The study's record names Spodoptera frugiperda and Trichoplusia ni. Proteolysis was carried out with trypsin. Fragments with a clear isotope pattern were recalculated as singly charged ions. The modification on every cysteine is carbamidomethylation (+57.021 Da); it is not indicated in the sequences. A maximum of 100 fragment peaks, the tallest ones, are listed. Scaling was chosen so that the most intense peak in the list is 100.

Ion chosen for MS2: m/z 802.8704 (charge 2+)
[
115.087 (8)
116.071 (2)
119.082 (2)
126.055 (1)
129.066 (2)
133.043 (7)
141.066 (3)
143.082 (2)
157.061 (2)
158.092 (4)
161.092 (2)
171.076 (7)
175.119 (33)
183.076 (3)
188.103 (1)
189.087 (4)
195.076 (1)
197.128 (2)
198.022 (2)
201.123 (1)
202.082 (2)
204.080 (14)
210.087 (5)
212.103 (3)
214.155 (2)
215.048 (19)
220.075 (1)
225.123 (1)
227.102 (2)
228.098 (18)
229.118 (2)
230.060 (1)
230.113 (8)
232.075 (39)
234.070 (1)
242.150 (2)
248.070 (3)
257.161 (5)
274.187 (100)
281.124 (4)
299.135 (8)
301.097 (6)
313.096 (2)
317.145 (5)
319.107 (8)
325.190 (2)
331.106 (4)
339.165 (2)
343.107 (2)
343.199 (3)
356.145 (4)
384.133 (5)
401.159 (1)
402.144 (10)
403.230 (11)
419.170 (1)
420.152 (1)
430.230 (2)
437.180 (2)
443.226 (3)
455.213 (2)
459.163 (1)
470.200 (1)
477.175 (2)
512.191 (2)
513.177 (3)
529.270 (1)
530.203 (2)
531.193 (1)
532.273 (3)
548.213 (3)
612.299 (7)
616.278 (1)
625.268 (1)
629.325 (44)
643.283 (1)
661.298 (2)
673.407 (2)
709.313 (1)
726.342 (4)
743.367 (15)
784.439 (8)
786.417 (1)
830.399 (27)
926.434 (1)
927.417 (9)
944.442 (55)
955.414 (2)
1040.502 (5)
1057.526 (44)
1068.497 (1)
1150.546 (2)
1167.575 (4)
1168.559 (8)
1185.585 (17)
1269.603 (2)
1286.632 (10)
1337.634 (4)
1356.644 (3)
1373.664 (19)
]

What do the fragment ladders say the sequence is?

The 2+ precursor ion, m/z 802.8704, has neutral mass 1603.726 Da.

From the C-terminus, the y series, with water plus one proton (19.018) as its origin:
y1 175.119: +156.101 = R
y2 274.187: +99.068 = V
y3 403.230: +129.043 = E
y4 532.273: +129.043 = E
y5 629.325: +97.052 = P
y6 743.367: +114.042 = N
y7 830.399: +87.032 = S
y8 944.442: +114.043 = N
y9 1057.526: +113.084 = L/I
y10 1185.585: +128.059 = Q
y11 1286.632: +101.047 = T
y12 1373.664: +87.032 = S
Whole peptide (MH+) minus the last y ion: 231.07 = a gap, perhaps A + C(+57.02)

b ions read from the N-terminal end; the starting point is a proton (1.007):
b2 232.075: +231.068 = a gap, perhaps A + C(+57.02)
b3 319.107: +87.032 = S
b4 420.152: +101.045 = T
b5 548.213: +128.061 = Q
b6 661.298: +113.085 = L/I

Putting the steps together: [231.068]STQLNSNPEEVR. This is not a full sequence. Any L could be I.

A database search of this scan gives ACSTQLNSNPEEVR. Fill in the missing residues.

- AC(+57.02): calculated 231.068, observed 231.068
The whole peptide comes to 1603.726 Da, against 1603.726 measured.

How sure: 0.99
Matched peaks: imm. C(cam) (133.043), y1-NH3+ (158.092), internal ST-CO (161.092), internal ST-H2O (171.076), y1+ (175.119), internal ST (189.087), internal EV-CO (201.123), internal NS (202.082), a2+ (204.080), internal NP (212.103), internal QL-CO (214.155), internal CS-CO (220.075), internal PE (227.102), internal EV (229.118), internal CS-H2O (230.060), internal TQ (230.113), b2+ (232.075), internal QL (242.150), internal CS (248.070), y2-NH3+ (257.161), y2+ (274.187), internal SNP-H2O (281.124), internal SNP (299.135), b3-H2O+ (301.097), internal STQ (317.145), b3+ (319.107), internal TQL-H2O (325.190), internal TQL (343.199), internal PEE (356.145), b4-H2O+ (402.144), y3+ (403.230), b4+ (420.152), internal STQL (430.230), internal QLNS (443.226), internal PEEV (455.213), internal CSTQ (477.175), y9++ (529.270), b5-H2O+ (530.203), y4+ (532.273), b5+ (548.213), y5-NH3+ (612.299), y5+ (629.325), b6-H2O+ (643.283), b6+ (661.298), y6-NH3+ (726.342), y6+ (743.367), y7+ (830.399), y8-H2O+ (926.434), y8-NH3+ (927.417), y8+ (944.442), y9-NH3+ (1040.502), y9+ (1057.526), y10-H2O+ (1167.575), y10-NH3+ (1168.559), y10+ (1185.585), y11-NH3+ (1269.603), y11+ (1286.632), y12-NH3+ (1356.644), y12+ (1373.664)